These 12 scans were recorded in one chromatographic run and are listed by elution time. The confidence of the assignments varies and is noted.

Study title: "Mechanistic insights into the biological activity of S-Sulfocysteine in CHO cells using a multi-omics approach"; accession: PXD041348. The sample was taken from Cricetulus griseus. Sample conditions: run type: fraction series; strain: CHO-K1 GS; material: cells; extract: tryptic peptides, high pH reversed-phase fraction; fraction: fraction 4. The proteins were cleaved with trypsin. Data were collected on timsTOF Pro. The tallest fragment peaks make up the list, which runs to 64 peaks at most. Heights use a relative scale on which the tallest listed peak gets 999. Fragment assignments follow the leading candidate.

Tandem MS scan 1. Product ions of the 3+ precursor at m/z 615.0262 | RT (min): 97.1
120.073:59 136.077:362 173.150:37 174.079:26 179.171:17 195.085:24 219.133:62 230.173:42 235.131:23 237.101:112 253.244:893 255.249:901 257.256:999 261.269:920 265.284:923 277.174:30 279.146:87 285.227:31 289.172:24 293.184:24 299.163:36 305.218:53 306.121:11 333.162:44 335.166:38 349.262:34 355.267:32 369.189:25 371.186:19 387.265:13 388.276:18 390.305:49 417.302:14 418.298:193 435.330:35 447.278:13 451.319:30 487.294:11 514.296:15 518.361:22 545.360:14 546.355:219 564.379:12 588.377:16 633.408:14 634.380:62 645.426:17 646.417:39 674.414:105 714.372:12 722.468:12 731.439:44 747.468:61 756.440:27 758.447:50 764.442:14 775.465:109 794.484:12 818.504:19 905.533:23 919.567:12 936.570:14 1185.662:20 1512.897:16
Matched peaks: 451.32 = y1 +K[TMTpro]; 634.38 = y3 +NS[Dehydrated]; 747.47 = y4 +L; 818.50 = y5 +A; 905.53 = y6 +S; 418.30 = b1 +[TMTpro]-L; 546.36 = b2 +Q; 674.41 = b3 +Q; 775.47 = b4 +T; 390.31 = a1; 518.36 = a2; 646.42 = a3; 136.08 = imm(Y)
ID: [TMTpro]-LQQTYSALNS[Dehydrated]K[TMTpro] [75%]

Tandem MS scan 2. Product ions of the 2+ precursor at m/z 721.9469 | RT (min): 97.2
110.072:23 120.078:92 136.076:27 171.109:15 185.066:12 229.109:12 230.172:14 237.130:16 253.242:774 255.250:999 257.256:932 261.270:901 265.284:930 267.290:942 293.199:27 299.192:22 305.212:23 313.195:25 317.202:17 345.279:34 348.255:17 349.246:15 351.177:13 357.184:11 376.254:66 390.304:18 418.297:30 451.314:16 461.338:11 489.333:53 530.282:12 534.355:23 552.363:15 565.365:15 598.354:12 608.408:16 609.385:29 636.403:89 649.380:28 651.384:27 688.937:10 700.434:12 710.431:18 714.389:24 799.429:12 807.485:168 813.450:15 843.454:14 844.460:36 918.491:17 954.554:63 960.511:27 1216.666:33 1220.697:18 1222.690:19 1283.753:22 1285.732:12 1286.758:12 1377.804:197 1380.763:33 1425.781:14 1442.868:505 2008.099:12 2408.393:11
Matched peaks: 451.31 = y1 +K[TMTpro]; 552.36 = y2 +T; 609.39 = y3 +G; 710.43 = y4 +T; 807.49 = y5 +P; 954.55 = y6 +F; 376.25 = b1 +[TMTpro]-A; 489.33 = b2 +I; 636.40 = b3 +F; 534.36 = y2-H2O; 348.26 = a1; 461.34 = a2; 608.41 = a3; 120.08 = imm(F); 305.21 = intact tag
ID: [TMTpro]-AIFPTGTK[TMTpro] [90%]
Molecular formula: C55[13C]14H113N11[15N]4O17
Protein: Xaa-Pro aminopeptidase 1 (Xpnpep1, A0A8C2MYB7)

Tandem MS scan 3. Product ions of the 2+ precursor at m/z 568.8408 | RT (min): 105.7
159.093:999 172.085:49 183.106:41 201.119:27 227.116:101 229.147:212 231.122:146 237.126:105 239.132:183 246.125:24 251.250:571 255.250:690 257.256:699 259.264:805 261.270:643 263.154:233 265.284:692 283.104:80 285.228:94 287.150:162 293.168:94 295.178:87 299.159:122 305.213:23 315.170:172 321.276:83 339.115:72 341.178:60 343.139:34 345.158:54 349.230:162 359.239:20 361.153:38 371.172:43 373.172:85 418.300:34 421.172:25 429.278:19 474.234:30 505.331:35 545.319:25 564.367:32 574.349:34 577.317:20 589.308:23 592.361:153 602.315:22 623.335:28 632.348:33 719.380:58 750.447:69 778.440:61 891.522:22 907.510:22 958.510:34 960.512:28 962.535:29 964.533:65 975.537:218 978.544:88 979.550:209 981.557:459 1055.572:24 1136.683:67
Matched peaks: 359.24 = y3 +LAR; 545.32 = y4 +W; 632.35 = y5 +S; 719.38 = y6 +S; 418.30 = b1 +[TMTpro]-I; 505.33 = b2 +S; 592.36 = b3 +S; 778.44 = b4 +W; 891.52 = b5 +L; 574.35 = b3-H2O; 564.37 = a3; 750.45 = a4; 159.09 = imm(W); 305.21 = intact tag
ID: [TMTpro]-ISSWLAR [50%]

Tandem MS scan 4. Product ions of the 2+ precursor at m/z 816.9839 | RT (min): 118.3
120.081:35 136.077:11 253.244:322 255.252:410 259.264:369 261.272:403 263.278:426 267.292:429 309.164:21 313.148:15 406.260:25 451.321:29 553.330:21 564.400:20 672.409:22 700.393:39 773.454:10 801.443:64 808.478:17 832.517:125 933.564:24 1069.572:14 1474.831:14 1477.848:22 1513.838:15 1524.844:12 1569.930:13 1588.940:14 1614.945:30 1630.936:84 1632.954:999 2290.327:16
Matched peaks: 451.32 = y1 +K[TMTpro]; 564.40 = y2 +L; 832.52 = y5 +PGN; 933.56 = y6 +T; 406.26 = b1 +[TMTpro]-T; 553.33 = b2 +F; 700.39 = b3 +F; 801.44 = b4 +T; 1069.57 = b7 +PGN; 672.41 = a3; 808.48 = precursor-NH3^2+; 1632.95 = precursor; 120.08 = imm(F)
ID: [TMTpro]-TFFTPGNLK[TMTpro] [85%]
Molecular formula: C65[13C]14H123N13[15N]4O19
Protein: RNA helicase (Ddx17, G3IJD1)

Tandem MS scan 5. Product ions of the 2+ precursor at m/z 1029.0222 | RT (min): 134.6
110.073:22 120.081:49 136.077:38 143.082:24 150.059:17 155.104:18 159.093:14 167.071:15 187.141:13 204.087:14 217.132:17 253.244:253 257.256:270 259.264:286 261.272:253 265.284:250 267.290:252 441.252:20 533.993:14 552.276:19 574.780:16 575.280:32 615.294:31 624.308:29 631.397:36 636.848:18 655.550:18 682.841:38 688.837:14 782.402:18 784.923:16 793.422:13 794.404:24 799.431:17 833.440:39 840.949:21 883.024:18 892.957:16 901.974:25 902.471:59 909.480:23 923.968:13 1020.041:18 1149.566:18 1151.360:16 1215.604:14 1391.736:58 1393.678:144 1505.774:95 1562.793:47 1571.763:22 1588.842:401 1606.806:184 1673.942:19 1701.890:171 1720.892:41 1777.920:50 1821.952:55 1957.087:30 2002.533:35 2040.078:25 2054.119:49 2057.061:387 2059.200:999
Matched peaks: 150.06 = y1 +M; 552.28 = y5; 909.48 = y8 +PFL; 833.44 = b4; 574.78 = b7^2+ +NNS; 1505.77 = b10 +PFL; 1606.81 = b11 +T; 794.40 = y7-H2O; 1701.89 = b12-H2O; 901.97 = b13-H2O^2+; 902.47 = b13-NH3^2+; 110.07 = imm(H); 120.08 = imm(F); 136.08 = imm(Y)
ID: [TMTpro]-VHYENNSPFLTITSM [45%]

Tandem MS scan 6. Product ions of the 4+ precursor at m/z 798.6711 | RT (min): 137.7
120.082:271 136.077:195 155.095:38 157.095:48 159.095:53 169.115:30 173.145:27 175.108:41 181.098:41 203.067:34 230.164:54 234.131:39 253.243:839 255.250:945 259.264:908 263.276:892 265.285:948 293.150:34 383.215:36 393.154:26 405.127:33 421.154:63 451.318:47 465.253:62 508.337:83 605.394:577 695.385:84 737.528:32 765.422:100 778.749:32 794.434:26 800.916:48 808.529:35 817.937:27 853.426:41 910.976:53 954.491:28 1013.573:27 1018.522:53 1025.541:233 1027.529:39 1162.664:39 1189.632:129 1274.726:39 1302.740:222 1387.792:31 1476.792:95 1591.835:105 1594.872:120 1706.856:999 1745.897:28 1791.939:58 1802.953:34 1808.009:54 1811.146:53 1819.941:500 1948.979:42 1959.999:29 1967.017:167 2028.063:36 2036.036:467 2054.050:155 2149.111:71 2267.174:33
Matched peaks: 451.32 = y1 +K[TMTpro]; 508.34 = y2 +G; 605.39 = y3 +P; 765.42 = y4 +C[Carbamidomethyl]; 383.22 = y4^2+; 1025.54 = y6 +PY; 800.92 = y11^2+; 737.53 = b1 +[TMTpro]-K[TMTpro]; 1189.63 = b4 +EYC[Carbamidomethyl]; 1302.74 = b5 +I; 695.39 = b6^2+ +S; 1476.79 = b7 +S; 1591.84 = b8 +D; 1706.86 = b9 +D; 1819.94 = b10 +L; 1967.02 = b11 +F; 2054.05 = b12 +S; 1027.53 = b12^2+; 1948.98 = b11-H2O; 2036.04 = b12-H2O; 1018.52 = b12-H2O^2+; 2149.11 = b13-H2O; 1791.94 = a10; 203.07 = int. SD; 405.13 = int. SSDD; 421.15 = int. PYC[Carbamidomethyl]; 120.08 = imm(F); 136.08 = imm(Y)
ID: [TMTpro]-K[TMTpro]EYC[Carbamidomethyl]ISSDDLFSLPYC[Carbamidomethyl]PGK[TMTpro] [99%]
Molecular formula: C125[13C]21H226N26[15N]6O42S2

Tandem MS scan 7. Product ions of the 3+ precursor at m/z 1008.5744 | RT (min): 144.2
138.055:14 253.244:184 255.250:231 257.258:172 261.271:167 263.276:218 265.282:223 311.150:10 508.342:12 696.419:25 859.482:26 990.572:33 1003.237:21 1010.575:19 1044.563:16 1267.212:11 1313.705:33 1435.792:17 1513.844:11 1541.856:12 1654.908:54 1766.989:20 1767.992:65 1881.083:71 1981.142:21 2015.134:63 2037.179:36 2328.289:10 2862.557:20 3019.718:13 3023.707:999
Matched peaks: 508.34 = y2 +GK[TMTpro]; 696.42 = y4 +ST; 859.48 = y5 +Y; 1044.56 = y7 +GQ; 1267.21 = y17^2+; 1654.91 = b9; 1767.99 = b10 +L; 1881.08 = b11 +L; 990.57 = b12^2+ +V; 2037.18 = b13 +G; 2328.29 = b15 +QY; 1010.58 = b13-NH3^2+; 3023.71 = precursor
ID: [TMTpro]-ADFENK[TMTpro]PMILLVGQYSTGK[TMTpro] [90%]
Molecular formula: C119[13C]21H226N26[15N]6O38S

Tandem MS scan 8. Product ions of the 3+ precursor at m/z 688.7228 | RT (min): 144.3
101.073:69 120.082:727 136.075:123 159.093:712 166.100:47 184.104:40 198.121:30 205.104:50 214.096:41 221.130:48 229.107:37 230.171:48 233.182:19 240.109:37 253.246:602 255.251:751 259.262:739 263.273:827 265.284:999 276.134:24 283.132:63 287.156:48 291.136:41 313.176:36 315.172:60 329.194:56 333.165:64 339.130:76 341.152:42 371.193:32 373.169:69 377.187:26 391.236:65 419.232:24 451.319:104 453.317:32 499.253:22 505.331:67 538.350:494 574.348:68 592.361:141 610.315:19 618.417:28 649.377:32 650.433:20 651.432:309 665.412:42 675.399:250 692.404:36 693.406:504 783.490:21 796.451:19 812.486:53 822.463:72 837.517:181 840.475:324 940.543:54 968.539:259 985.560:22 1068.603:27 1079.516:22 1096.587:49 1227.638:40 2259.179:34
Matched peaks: 451.32 = y1 +K[TMTpro]; 538.35 = y2 +S; 651.43 = y3 +I; 837.52 = y4 +W; 505.33 = b2 +[TMTpro]-SL; 592.36 = b3 +S; 693.41 = b4 +T; 840.48 = b5 +F; 968.54 = b6 +Q; 1096.59 = b7 +Q; 1227.64 = b8 +M; 574.35 = b3-H2O; 675.40 = b4-H2O; 822.46 = b5-H2O; 665.41 = a4; 812.49 = a5; 940.54 = a6; 1068.60 = a7; 276.13 = int. FQ; 120.08 = imm(F); 159.09 = imm(W)
ID: [TMTpro]-SLSTFQQMWISK[TMTpro] [99%]
Molecular formula: C82[13C]14H152N18[15N]4O25S

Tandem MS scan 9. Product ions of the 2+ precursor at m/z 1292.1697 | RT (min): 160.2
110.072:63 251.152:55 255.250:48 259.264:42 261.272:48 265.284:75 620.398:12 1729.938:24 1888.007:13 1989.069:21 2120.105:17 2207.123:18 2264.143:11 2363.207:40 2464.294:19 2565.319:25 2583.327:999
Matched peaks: 620.40 = b3 +[TMTpro]-LTT; 1729.94 = b13; 1888.01 = b15 +SA; 1989.07 = b16 +T; 2120.11 = b17 +M; 2207.12 = b18 +S; 2264.14 = b19 +G; 2363.21 = b20 +V; 2464.29 = b21 +T; 2583.33 = precursor; 110.07 = imm(H)
ID: [TMTpro]-LTTPTYGDLNHLVSATMSGVTT [90%]
Molecular formula: C106[13C]7H184N26[15N]2O38S

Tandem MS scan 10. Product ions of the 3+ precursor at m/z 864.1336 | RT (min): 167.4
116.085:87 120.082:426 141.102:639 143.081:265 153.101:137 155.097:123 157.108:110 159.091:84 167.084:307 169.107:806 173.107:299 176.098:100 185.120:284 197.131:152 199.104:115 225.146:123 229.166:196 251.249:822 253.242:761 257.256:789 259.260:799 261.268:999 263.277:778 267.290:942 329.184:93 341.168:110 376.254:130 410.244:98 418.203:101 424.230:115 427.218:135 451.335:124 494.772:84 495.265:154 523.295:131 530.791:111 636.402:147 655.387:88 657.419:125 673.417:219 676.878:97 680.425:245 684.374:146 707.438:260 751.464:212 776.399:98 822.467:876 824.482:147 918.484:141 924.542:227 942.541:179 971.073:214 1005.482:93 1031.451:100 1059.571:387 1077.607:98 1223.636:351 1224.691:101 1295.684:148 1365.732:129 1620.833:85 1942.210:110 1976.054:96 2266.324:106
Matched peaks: 329.18 = y4; 376.25 = b1 +[TMTpro]-A; 636.40 = b3 +FL; 707.44 = b4 +A; 822.47 = b5 +D; 1077.61 = b8 +PSA; 1295.68 = b10 +FA; 143.08 = y2-H2O; 1059.57 = b8-H2O; 120.08 = imm(F)
ID: [TMTpro]-AFLADPSAFAAAAPVAAATTAAPAAA [80%]

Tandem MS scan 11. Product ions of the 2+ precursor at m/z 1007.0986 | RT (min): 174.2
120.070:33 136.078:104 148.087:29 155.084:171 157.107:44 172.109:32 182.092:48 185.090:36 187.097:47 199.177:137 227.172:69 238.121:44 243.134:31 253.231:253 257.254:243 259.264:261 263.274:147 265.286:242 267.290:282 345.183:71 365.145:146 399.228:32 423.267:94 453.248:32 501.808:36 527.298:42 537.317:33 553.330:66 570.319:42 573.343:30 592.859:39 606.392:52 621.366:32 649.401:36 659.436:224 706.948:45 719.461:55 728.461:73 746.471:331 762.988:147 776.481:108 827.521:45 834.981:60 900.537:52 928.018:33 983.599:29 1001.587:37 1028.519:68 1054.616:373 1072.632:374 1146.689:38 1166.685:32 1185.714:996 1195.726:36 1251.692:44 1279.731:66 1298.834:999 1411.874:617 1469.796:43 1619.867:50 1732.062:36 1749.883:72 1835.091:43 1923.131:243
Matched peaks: 659.44 = b3 +[TMTpro]-QLL; 746.47 = b4 +S; 900.54 = b6 +PG; 1001.59 = b7 +T; 1072.63 = b8 +A; 1185.71 = b9 +L; 1411.87 = b11 +IL; 728.46 = b4-H2O; 983.60 = b7-H2O; 1054.62 = b8-H2O; 1835.09 = b15-H2O; 553.33 = int. PGTALI
ID: [TMTpro]-QLLSPGTALILLEAQAA [75%]

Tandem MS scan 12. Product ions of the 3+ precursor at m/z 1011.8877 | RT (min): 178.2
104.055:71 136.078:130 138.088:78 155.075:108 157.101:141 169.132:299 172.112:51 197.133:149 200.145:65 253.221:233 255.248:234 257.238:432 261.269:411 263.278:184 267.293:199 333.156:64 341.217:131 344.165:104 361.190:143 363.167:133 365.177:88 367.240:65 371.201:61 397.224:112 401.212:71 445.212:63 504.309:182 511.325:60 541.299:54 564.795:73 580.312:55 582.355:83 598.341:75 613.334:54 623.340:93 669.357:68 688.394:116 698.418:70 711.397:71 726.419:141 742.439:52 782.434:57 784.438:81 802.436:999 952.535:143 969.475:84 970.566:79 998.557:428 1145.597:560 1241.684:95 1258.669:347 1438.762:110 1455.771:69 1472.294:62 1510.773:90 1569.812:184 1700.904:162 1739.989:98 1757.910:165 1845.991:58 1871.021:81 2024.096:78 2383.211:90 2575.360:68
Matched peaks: 623.34 = y5; 504.31 = b2 +[TMTpro]-AQ; 688.39 = b4 +PS; 802.44 = b5 +N; 998.56 = b7 +PV; 1145.60 = b8 +M[Oxidation]; 1258.67 = b9 +L; 1700.90 = b13; 1757.91 = b14 +G; 1871.02 = b15 +L; 1438.76 = b11-H2O; 1569.81 = b12-H2O; 970.57 = a7; 341.22 = int. VQL; 344.17 = int. PVM[Oxidation]; 613.33 = int. PTMIGL; 104.06 = imm(M); 136.08 = imm(Y)
ID: [TMTpro]-AQPSNPVM[Oxidation]LPTMIGLLAEAGVQLLSY [90%]
Molecular formula: C130[13C]7H226N30[15N]2O40S2
Protein: D-3-phosphoglycerate dehydrogenase (Phgdh, G3HP75)